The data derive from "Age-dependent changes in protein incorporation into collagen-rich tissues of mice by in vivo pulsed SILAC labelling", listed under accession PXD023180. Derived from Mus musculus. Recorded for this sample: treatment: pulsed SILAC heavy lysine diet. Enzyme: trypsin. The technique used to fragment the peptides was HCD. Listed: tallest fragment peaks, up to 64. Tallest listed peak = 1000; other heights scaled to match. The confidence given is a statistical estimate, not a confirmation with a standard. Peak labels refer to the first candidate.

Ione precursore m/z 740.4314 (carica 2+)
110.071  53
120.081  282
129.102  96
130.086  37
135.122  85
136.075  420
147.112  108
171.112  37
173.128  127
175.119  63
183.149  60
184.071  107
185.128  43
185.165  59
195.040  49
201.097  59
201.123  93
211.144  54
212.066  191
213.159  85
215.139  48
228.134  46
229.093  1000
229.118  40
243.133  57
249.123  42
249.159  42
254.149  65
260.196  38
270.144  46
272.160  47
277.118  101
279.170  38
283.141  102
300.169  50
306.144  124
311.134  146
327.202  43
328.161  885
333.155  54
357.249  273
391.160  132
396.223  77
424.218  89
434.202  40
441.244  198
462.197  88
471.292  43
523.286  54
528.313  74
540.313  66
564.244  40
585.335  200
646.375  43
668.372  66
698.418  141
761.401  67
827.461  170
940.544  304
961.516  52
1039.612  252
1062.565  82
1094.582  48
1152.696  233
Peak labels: 147.112: y1 +K | 260.196: y2 +L | 357.249: y3 +P | 471.292: y4 +N | 528.313: y5 +G | 585.335: y6 +G | 698.418: y7 +L | 827.461: y8 +E | 940.544: y9 +I | 1039.612: y10 +V | 1152.696: y11 +L | 229.093: b2 +NN | 328.161: b3 +V | 441.244: b4 +L | 540.313: b5 +V | 129.102: y1-H2O | 130.086: y1-NH3 | 212.066: b2-NH3 | 311.134: b3-NH3 | 424.218: b4-NH3 | 523.286: b5-NH3 | 201.097: a2 | 300.169: a3 | 171.112: int LG | 183.149: int PL-CO | 185.165: int VL-CO | 211.144: int PL | 213.159: int VL | 215.139: int IE-CO | 228.134: int LGG | 243.133: int IE | 327.202: int NVL
Peptide matches:
* NNVLVIELGGNPLK	high
Modified residues: none
Calculated monoisotopic mass: 1478.8457 Da
Error: +1.7 ppm
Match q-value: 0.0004
Organism: Mus musculus
Precursor neutral mass: 1478.848 Da
Specificity: one end was not made by the enzyme
Stretches of unproven order: none